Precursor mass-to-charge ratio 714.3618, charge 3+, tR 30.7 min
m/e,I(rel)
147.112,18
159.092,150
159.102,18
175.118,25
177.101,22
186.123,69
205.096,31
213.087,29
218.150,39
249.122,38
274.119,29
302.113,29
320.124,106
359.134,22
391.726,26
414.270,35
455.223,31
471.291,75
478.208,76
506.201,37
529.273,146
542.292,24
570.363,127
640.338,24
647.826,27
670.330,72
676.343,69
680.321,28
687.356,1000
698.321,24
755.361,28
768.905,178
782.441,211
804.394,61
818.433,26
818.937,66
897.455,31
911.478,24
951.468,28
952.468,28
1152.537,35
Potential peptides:
1. FGDWVGKGPN[+0.9840]GKDPDVGPVAK, probable
Chemical formula: C97H145N25O30
Monoisotopic mass: 2140.0589 Da
Precursor mass error: +2.2 ppm
Matched intensity: 47%
Bond coverage: 13 of 20
Protein: Peptidase, M16 family (CCNA_02721, A0A0H3CCX1)
Organism: Caulobacter vibrioides
Measured neutral mass: 2140.064 Da
Order not shown by the fragments: F1-G2, G6-K7, P9-K12, P14-D15, P18-V19
Peak annotations:
mz,ion
782.441,y8
768.905,y16²⁺
159.092,W immonium
570.363,y6
320.124,b3
478.208,a4
471.291,y5
186.123,int GK
676.343,y14²⁺
218.150,y2
506.201,b4
414.270,y4
205.096,b2
897.455,y9
302.113,b3-H2O
213.087,int PN[+0.9840]
680.321,b13²⁺
647.826,y13²⁺
818.433,y17²⁺
391.726,y8²⁺
911.478,y18²⁺
177.101,a2
359.134,int GDW
147.112,y1

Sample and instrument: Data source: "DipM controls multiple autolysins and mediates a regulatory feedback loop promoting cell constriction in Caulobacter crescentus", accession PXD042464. The sample is from Caulobacter vibrioides. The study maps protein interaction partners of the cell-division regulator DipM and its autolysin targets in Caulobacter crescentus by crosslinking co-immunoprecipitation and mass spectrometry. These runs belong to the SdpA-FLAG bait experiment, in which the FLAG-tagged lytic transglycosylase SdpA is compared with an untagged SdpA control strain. Recorded for this sample: strain: NA1000 derivative; material: cells; extract: anti-FLAG co-immunoprecipitation after formaldehyde crosslinking. Proteins were cut into peptides with trypsin. Run on Q Exactive Plus, fragmented with HCD.